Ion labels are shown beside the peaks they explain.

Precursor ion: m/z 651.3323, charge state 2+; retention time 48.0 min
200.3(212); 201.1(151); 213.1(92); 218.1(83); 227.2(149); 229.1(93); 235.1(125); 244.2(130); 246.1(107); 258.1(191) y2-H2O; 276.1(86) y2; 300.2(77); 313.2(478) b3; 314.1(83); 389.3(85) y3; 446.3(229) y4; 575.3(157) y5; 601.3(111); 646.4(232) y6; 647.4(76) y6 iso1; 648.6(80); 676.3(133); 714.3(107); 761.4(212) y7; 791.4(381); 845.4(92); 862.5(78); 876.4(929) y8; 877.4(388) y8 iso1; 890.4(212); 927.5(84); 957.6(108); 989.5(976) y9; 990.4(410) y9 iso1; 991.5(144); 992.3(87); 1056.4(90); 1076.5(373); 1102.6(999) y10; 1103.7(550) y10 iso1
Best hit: AQLIDDAEGLEK [99%]
Modifications: none
Theoretical neutral mass: 1300.6511 Da
Precursor error: -0.8 ppm
Cleavages seen: 9 of 11
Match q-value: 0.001
Precursor neutral mass: 1300.650 Da
Order not fixed by the main ion series: A1-Q2, E11-K12

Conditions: The material is from Arabidopsis thaliana. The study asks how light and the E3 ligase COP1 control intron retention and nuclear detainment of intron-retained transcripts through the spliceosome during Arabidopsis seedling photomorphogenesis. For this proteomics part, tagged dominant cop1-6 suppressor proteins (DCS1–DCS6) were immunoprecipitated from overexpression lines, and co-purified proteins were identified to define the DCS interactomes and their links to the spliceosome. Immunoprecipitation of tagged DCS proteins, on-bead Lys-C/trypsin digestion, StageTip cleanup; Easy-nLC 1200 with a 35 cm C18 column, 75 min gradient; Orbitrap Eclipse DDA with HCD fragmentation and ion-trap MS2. Digestion protease: trypsin. MS2 fragmentation method: HCD. Fragment tolerance: 0.5 m/z.